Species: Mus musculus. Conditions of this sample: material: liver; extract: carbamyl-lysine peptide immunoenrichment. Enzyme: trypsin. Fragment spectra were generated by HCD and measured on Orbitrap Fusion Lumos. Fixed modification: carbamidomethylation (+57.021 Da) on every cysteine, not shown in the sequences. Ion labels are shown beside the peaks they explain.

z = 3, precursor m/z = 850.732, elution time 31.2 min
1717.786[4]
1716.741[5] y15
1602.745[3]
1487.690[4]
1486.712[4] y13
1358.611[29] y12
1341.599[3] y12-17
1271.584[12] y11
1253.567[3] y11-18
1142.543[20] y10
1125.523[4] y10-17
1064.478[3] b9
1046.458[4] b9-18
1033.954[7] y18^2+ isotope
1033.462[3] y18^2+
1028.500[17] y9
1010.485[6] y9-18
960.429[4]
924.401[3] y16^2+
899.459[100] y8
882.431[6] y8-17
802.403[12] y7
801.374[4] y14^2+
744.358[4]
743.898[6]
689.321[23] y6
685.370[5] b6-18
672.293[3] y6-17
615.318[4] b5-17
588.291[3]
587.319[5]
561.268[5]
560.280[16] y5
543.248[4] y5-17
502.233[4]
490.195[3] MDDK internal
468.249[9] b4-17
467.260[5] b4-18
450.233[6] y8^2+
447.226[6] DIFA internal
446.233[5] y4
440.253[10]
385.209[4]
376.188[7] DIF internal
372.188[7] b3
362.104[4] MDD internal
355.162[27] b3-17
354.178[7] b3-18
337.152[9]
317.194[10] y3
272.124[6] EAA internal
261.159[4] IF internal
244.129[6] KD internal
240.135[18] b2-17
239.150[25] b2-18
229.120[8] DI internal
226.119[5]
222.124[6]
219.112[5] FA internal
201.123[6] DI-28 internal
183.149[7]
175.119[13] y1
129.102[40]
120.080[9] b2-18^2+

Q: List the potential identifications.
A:
  QKDIFAMDDKSENEPIENEAAR (confidence 99%)